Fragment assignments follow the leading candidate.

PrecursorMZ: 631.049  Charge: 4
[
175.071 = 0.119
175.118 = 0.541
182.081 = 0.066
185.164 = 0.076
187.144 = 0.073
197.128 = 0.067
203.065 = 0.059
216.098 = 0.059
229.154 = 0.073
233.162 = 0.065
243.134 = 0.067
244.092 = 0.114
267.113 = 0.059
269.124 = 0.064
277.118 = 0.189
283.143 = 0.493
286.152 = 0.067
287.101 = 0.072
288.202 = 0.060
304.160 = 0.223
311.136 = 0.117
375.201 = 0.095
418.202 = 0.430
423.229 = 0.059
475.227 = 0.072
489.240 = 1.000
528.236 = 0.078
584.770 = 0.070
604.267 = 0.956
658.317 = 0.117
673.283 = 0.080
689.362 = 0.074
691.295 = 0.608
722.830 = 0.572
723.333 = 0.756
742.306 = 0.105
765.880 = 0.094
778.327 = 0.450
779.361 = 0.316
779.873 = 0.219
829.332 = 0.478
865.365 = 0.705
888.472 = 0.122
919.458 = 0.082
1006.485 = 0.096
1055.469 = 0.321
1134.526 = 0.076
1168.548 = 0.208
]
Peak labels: 489.240 (y4) | 604.267 (y5) | 723.333 (b11²⁺ M+1) | 865.365 (y8) | 691.295 (y6) | 722.830 (b11²⁺) | 175.118 (y1) | 283.143 (a2) | 778.327 (y7) | 418.202 (y3) | 1055.469 (b8) | 304.160 (y2) | 1168.548 (b9) | 277.118 (int FE) | 175.071 (int SS) | 658.317 (b10²⁺) | 311.136 (b2) | 244.092 (int DQ) | 673.283 (y6-H2O) | 528.236 (b8²⁺) | 584.770 (b9²⁺) | 243.134 (int EL) | 286.152 (y2-H2O) | 216.098 (int DQ-CO) | 203.065 (int SD)
Ranked matches: {"FYDQLNHHIFELVSSSDANER": "99%"}
Modifications: none
Matched intensity: 77%
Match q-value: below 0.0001
Taxon: Mus musculus
Precursor neutral mass: 2520.167 Da

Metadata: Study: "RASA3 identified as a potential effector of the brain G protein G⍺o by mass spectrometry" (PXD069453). This sample is of Mus musculus origin. Recorded for this sample: material: whole brain lysate immunoprecipitate; treatment: anti-Gαo IP, GTPγS; dose: 100 µM nucleotide; extract: gel plug in-gel tryptic digest. Peptides were produced with trypsin as the protease. Recorded on Q Exactive Plus.